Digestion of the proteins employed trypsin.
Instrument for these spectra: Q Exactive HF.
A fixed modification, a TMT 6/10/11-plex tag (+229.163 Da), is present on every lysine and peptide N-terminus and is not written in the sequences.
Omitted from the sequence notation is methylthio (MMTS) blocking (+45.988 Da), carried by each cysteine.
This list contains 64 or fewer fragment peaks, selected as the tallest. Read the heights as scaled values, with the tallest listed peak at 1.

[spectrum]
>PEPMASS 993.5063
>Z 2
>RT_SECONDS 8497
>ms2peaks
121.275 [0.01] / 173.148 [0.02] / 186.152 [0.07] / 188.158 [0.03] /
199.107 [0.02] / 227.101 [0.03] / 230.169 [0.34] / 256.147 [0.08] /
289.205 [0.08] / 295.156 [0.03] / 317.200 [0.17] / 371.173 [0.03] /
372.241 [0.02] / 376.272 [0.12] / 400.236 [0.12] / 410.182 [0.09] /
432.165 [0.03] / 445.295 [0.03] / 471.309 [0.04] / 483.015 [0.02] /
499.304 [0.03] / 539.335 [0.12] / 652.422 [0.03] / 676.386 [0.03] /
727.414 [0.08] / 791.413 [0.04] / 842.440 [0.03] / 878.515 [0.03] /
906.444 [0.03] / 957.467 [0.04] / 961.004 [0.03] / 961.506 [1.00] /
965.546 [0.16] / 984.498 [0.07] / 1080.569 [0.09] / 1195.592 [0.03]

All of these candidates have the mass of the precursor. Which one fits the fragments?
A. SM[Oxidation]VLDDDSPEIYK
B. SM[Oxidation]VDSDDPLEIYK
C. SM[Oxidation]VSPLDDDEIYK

Option A. The matched b and y ions number 11 for A, 4 for B and 4 for C.

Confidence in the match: 99%
Assignments: whole tag at 230.169, a1 at 289.205, b1 at 317.200, y1 at 376.272, b2-CH4SO at 400.236, b3-CH4SO at 499.304, y2 at 539.335, y3 at 652.422, b4 at 676.386, b5-CH4SO at 727.414, b5 at 791.413, b6-CH4SO at 842.440, y5 at 878.515, b6 at 906.444, b7-CH4SO at 957.467, p-CH4SO²⁺ at 961.506, y6 at 965.546, p-H2O²⁺ at 984.498, y7 at 1080.569, y8 at 1195.592